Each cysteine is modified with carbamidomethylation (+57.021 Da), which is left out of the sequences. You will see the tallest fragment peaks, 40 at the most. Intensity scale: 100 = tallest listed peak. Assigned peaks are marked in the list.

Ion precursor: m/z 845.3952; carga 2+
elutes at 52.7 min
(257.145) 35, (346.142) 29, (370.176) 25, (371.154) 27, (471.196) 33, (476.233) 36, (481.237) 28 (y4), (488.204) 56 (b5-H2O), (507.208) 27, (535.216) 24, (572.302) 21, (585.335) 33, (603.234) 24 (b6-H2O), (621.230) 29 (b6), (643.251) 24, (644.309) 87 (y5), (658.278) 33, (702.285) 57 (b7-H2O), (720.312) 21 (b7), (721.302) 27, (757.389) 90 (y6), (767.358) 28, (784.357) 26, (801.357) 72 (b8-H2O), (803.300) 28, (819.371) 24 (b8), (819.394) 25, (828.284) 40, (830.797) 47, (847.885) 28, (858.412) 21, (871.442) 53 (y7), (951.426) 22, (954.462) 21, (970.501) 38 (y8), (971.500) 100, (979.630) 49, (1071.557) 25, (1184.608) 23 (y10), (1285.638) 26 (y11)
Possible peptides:
- SESTTN(deam)VVNIYGNYK, probability 90%
Modifications: deamidation on N6 | Elemental formula: C73H112N18O28 | Precursor mass error: -8.0 ppm | Matched intensity: 43% | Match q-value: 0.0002 | Measured neutral mass: 1688.776 Da

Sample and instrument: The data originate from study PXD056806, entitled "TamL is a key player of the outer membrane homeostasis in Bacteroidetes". Species sampled: Flavobacterium johnsoniae. Recorded for this sample: medium: CYE medium. Protease used: trypsin. Instrument | timsTOF Pro.